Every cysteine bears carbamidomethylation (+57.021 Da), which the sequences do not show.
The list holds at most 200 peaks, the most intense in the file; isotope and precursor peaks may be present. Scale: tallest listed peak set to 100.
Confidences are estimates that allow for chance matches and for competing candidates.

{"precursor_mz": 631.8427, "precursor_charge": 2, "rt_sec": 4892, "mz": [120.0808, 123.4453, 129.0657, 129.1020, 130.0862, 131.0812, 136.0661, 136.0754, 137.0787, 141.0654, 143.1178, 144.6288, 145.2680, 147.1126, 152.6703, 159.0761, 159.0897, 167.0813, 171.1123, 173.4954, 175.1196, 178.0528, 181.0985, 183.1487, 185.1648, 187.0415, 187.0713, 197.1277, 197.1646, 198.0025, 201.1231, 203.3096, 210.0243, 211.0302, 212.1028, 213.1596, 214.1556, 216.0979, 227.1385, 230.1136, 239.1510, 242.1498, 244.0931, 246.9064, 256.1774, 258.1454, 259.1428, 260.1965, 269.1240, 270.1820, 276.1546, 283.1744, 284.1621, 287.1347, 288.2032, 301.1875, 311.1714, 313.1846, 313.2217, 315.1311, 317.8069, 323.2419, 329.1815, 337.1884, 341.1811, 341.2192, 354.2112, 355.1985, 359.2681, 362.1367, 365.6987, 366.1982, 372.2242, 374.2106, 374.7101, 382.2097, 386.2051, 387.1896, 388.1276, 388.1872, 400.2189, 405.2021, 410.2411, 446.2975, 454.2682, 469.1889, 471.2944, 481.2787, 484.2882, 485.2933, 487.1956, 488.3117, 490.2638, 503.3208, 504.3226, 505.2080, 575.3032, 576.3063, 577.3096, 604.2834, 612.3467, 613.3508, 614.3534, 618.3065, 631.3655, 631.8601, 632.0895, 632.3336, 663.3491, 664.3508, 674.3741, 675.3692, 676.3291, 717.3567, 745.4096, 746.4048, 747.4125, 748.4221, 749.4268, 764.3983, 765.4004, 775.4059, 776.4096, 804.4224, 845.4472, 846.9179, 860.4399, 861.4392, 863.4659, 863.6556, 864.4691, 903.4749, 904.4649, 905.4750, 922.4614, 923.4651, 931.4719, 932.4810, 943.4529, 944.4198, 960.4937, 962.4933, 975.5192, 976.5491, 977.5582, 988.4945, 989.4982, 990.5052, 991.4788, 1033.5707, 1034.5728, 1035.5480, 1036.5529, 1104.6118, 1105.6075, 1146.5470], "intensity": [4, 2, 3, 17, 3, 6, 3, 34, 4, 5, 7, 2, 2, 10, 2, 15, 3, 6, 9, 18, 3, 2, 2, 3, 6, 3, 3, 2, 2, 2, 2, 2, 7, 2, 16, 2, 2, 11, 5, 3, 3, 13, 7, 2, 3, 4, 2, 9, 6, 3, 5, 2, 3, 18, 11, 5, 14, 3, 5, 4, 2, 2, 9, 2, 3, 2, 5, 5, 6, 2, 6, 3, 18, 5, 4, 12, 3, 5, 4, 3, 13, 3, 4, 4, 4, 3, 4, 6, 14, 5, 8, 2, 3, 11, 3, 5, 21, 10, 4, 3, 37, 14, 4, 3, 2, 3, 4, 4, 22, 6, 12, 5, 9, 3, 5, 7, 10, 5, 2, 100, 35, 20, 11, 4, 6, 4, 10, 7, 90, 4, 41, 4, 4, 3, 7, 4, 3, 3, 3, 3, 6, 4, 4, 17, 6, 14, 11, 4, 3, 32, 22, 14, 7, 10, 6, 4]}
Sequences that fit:
#1 ASAGLVTCGSVLK [99%]
Modified residues: only the fixed ones
Molecular formula: C53H95N15O18S
Theoretical neutral mass: 1261.6700 Da
Precursor error: +0.7 ppm
Cleavages seen: 11 of 12
Protein: Stromal cell-derived factor 2-like protein 1 (Sdf2l1, Q9ESP1)
Precursor neutral mass: 1261.671 Da
Residues whose order the peaks leave open: A1-S2
Peak identities: 147.1126 = y1 | 260.1965 = y2 | 359.2681 = y3 | 446.2975 = y4 | 503.3208 = y5 | 663.3491 = y6 | 764.3983 = y7 | 863.4659 = y8 | 976.5491 = y9 | 1033.5707 = y10 | 1104.6118 = y11 | 159.0761 = b2 | 230.1136 = b3 | 287.1347 = b4 | 400.2189 = b5 | 129.1020 = y1-H2O | 130.0862 = y1-NH3 | 845.4472 = y8-H2O | 141.0654 = b2-H2O | 212.1028 = b3-H2O | 269.1240 = b4-H2O | 382.2097 = b5-H2O | 481.2787 = b6-H2O | 131.0812 = a2 | 372.2242 = a5 | 129.0657 = AG internal | 143.1178 = GL-CO internal | 171.1123 = GL internal | 185.1648 = LV-CO internal | 201.1231 = VT internal | 213.1596 = LV internal | 216.0979 = SAG internal | 242.1498 = AGL internal | 270.1820 = GLV internal | 329.1815 = SAGL internal | 341.2192 = AGLV internal | 504.3226 = y5 isotope | 664.3508 = y6 isotope | 765.4004 = y7 isotope | 864.4691 = y8 isotope | 977.5582 = y9 isotope | 1034.5728 = y10 isotope | 1105.6075 = y11 isotope
Looks chimeric with: VRIDQYQGADAVGLEEK, charge 3, m/z 630.99; its peaks: 256.1774 = b2 | 276.1546 = y2 | 484.2882 = b4 | 575.3032 = y5 | 612.3467 = b5 | 674.3741 = y6 | 745.4096 = y7 | 775.4059 = b6 | 860.4399 = y8 | 931.4719 = y9 | 960.4937 = b8 | 988.4945 = y10 | 1146.5470 = b10

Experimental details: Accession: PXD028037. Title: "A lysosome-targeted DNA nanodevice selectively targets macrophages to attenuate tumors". Taxonomy: Mus musculus. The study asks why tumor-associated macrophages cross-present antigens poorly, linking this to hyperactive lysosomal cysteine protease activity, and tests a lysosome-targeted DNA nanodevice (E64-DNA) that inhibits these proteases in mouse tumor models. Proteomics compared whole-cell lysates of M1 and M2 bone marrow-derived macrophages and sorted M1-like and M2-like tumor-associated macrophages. Digestion enzyme: trypsin. Note that the data were acquired on Orbitrap Fusion Lumos with HCD fragmentation.